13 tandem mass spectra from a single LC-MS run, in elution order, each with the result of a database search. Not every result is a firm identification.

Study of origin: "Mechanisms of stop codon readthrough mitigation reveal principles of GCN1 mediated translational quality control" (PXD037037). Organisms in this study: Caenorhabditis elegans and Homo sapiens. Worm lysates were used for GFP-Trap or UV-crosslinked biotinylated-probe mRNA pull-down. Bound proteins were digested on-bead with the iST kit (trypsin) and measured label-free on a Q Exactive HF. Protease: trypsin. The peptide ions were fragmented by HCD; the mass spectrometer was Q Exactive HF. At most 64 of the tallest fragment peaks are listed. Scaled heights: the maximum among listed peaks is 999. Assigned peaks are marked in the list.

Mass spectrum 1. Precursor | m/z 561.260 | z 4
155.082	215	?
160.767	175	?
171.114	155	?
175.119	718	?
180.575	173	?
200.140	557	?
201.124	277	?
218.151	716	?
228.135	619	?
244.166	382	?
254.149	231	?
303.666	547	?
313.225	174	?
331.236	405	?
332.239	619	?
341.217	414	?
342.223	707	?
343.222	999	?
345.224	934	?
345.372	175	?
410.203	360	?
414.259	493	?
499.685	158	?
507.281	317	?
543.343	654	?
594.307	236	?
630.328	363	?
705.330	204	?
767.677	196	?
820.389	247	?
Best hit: unidentified

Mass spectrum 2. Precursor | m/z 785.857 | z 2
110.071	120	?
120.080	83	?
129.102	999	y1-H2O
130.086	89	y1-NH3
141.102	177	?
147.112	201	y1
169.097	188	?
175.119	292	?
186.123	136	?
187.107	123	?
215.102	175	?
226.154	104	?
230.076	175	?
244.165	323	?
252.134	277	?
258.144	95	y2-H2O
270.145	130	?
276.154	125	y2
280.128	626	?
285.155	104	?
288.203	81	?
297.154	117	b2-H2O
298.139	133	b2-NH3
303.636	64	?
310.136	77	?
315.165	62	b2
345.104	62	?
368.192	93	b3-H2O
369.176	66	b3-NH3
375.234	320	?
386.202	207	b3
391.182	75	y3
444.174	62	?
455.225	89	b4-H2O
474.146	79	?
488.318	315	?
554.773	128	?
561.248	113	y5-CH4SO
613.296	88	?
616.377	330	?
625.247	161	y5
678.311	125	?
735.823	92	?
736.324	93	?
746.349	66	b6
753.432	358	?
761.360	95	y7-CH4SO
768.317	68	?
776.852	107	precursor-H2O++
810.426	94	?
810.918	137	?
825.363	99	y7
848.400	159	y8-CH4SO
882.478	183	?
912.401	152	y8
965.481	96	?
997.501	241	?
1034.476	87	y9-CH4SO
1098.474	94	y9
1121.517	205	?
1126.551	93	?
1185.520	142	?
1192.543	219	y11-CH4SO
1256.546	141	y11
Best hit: EK(cam)ASWSSLSM(ox)DEK
Estimated confidence: 55%
Alternatives: (cam)-EKASWSSLSM(ox)DEK [15%]; something unlisted [30%]
These differ only in where the modification sits.

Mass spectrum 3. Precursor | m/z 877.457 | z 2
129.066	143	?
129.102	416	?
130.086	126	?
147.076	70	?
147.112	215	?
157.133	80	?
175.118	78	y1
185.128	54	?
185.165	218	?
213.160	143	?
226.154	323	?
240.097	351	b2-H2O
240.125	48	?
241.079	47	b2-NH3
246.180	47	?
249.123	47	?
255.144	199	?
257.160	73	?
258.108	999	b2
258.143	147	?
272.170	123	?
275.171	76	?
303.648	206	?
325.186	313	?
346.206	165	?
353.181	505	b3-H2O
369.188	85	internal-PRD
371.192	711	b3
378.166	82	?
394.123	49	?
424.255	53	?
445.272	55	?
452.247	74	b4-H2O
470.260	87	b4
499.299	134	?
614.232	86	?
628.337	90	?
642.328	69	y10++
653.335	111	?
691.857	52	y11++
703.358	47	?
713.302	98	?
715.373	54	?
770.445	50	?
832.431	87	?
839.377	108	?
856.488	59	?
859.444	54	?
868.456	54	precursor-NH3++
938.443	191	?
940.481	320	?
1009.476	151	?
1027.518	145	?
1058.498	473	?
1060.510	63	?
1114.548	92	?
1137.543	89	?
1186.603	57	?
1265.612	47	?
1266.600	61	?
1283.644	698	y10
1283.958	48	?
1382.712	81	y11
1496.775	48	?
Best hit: QEIVNRVQNPRDER via the M+1 peak
Estimated confidence: 30%
Alternatives: something unlisted [70%]

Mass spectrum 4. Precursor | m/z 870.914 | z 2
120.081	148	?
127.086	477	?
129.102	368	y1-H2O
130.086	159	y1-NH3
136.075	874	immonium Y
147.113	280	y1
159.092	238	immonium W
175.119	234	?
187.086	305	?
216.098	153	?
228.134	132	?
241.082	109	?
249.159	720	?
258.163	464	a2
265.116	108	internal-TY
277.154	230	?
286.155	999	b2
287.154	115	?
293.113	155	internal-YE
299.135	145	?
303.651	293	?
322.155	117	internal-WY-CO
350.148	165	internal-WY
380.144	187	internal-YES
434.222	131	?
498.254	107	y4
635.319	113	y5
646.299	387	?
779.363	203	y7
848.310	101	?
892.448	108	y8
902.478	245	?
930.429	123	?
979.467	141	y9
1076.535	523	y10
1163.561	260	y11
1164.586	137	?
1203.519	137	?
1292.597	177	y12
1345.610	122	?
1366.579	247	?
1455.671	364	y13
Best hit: VWYESPSLGSHSTYK
Estimated confidence: 99%

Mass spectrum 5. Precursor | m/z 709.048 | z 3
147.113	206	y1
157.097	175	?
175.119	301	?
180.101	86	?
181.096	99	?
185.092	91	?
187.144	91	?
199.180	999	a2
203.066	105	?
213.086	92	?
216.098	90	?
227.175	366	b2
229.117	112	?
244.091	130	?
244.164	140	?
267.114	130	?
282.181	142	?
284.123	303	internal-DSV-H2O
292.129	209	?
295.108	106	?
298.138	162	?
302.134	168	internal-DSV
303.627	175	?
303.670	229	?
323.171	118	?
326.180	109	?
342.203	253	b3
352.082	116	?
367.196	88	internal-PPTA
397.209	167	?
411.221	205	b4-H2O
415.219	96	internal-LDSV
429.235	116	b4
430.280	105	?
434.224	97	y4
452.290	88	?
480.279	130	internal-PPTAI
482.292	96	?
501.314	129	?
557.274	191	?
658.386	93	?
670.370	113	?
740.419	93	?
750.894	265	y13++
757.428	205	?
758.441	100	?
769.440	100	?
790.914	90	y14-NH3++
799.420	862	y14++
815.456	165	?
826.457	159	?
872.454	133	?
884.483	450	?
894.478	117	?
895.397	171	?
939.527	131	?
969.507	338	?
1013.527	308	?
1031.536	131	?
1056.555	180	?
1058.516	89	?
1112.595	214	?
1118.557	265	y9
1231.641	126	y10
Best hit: LLDSVPPTAISHFK(cam)QSAEK
Estimated confidence: 70%
Alternatives: something unlisted [30%]

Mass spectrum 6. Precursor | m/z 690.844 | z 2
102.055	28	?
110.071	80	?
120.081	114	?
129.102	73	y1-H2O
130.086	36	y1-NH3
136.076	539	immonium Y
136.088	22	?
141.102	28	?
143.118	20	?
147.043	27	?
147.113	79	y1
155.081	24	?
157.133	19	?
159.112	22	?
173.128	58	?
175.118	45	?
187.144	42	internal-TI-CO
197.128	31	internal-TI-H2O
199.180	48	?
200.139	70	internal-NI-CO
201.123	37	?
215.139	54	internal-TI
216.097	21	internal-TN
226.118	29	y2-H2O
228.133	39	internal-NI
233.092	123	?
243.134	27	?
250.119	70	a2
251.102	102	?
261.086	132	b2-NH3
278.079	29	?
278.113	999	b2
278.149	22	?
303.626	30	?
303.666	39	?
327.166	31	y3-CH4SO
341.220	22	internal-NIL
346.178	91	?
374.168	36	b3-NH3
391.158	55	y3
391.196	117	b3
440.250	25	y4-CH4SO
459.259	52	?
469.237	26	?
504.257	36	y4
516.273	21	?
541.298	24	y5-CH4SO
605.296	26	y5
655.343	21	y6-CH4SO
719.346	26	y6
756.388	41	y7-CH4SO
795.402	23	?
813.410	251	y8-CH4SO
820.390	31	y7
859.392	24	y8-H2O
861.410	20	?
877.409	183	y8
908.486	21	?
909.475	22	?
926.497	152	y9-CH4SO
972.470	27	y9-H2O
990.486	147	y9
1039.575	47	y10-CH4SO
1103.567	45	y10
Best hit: YNILGTNTIM(ox)D(-h2o)K
Estimated confidence: 90%

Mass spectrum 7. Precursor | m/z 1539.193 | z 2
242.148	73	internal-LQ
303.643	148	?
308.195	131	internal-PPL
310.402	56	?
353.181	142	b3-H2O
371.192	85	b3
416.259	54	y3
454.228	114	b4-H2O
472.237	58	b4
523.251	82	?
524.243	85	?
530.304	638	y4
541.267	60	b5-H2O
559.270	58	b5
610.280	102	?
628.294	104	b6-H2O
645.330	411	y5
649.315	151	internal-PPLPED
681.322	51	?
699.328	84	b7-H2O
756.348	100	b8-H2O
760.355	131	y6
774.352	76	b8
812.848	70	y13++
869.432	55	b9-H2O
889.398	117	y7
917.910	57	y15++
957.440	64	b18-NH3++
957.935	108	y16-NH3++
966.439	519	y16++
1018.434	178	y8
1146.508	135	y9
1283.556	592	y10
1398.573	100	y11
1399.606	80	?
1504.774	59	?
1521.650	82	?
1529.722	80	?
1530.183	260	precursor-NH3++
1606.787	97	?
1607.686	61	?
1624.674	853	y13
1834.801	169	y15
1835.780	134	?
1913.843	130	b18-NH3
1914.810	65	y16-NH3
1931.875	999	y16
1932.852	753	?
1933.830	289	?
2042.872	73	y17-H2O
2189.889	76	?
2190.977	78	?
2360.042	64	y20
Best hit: ELQTSSAGLEEPPLPEDHQEEDDNLQR via the M+1 peak
Estimated confidence: 99%

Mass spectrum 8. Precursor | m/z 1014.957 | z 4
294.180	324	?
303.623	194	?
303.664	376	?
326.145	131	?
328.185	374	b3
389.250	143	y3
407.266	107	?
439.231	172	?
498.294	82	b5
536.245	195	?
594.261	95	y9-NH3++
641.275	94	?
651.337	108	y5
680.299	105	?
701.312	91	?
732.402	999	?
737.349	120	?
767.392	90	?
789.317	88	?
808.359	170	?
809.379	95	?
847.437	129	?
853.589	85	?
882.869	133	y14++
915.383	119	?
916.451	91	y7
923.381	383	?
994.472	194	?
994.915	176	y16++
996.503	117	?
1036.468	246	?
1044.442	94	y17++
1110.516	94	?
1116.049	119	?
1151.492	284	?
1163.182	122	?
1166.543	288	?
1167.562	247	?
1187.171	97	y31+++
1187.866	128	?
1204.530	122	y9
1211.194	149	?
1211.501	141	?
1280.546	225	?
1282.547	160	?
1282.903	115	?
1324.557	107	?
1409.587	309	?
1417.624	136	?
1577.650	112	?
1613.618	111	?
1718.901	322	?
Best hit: VIDVAAGSTHC(cam)LALTEDSEVHSWGSN(deam)DQC(cam)QHFDTLR
Estimated confidence: 60%
Alternatives: VIDVAAGSTHC(cam)LALTEDSEVHSWGSNDQ(deam)C(cam)QHFDTLR [5%]; something unlisted [35%]
These differ only in where the modification sits.

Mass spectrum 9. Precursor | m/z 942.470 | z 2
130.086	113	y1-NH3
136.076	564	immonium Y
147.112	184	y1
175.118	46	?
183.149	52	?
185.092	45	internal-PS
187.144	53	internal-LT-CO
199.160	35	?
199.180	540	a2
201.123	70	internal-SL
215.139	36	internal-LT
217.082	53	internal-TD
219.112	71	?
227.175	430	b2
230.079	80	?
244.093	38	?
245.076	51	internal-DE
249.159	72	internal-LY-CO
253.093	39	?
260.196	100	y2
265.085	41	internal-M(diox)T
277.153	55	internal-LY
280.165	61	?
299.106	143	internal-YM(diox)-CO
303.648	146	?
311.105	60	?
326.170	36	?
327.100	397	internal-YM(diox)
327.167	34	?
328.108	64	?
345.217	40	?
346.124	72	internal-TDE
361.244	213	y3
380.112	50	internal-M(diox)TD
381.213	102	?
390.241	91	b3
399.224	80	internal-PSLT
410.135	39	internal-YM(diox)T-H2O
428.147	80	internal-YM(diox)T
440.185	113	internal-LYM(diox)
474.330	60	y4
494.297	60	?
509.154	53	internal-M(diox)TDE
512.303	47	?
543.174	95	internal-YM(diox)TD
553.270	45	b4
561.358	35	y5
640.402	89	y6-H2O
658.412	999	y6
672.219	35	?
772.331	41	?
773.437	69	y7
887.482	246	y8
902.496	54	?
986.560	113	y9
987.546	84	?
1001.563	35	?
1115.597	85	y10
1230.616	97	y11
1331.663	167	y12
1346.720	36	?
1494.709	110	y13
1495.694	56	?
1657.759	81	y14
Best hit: ILYM(diox)TDEVNDPSLTIK
Estimated confidence: 90%

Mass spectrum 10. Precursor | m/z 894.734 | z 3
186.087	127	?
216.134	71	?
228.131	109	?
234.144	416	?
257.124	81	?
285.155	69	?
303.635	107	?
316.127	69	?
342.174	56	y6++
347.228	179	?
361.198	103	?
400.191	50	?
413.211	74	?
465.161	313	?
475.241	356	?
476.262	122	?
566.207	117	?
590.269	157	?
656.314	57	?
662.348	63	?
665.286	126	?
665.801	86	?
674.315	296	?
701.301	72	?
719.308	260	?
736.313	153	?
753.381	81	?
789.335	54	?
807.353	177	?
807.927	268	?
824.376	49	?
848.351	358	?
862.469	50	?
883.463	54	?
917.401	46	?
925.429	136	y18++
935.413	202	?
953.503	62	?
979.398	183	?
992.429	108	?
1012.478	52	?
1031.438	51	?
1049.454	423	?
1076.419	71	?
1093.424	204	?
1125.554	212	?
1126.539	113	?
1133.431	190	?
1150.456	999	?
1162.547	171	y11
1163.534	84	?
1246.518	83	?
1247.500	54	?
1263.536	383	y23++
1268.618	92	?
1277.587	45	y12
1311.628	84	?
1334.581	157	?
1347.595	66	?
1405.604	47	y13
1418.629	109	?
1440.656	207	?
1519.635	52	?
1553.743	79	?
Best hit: GPC(cam)WDQSSKASAQDAGDHVQPPEGR via the M+2 peak
Estimated confidence: 60%
Alternatives: something unlisted [40%]

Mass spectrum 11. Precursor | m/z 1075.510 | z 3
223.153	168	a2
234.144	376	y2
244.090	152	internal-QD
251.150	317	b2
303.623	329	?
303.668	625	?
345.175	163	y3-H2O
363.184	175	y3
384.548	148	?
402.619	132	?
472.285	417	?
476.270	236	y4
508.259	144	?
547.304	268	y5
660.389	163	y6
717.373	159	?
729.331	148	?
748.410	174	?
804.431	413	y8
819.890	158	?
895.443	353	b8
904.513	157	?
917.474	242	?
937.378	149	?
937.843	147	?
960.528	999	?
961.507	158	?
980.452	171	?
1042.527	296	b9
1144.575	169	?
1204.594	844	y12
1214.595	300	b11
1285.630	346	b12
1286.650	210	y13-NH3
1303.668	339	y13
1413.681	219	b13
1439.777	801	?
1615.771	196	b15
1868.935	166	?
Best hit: HILSSVEEFTAAQDSSAM(ox)VGEDVGSLALESK via the M+1 peak
Estimated confidence: 95%

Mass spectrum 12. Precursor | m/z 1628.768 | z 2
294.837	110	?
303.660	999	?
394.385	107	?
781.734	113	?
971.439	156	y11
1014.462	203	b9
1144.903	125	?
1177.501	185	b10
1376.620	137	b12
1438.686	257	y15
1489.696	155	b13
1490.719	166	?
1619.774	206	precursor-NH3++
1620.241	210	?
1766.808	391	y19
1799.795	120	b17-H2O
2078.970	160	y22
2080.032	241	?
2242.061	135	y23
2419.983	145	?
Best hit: DSLGDFIEHYAQLGPSSPEQLAAGAEEGGGPR via the M+1 peak
Estimated confidence: 60%
Alternatives: something unlisted [40%]

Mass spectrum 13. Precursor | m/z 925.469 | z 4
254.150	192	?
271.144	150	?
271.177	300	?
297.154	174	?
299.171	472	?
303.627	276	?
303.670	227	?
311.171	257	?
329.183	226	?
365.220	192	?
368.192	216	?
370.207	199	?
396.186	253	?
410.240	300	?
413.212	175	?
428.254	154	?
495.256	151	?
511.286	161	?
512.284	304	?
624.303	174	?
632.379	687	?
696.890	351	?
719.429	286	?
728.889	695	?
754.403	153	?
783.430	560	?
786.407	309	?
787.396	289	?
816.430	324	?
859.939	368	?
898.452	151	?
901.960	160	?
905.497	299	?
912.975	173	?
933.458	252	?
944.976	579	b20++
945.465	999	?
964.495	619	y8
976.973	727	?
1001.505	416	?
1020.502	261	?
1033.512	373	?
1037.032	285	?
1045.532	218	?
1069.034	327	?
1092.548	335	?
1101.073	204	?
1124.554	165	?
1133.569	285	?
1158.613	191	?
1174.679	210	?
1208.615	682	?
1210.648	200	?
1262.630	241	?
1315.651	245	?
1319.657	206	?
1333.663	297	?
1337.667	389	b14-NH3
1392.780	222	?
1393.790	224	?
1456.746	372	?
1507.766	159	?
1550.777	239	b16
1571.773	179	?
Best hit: LPGSDVSGRLMGSPPVPGPSAALTTM(ox)QLFSKQN(deam)PSR via the M+1 peak
Estimated confidence: 15%
Alternatives: LPGSDVSGRLMGSPPVPGPSAALTTM(ox)QLFSKQ(deam)NPSR via the M+1 peak [5%]; LPGSDVSGRLMGSPPVPGPSAALTTM(ox)Q(deam)LFSKQNPSR via the M+1 peak [5%]; something unlisted [75%]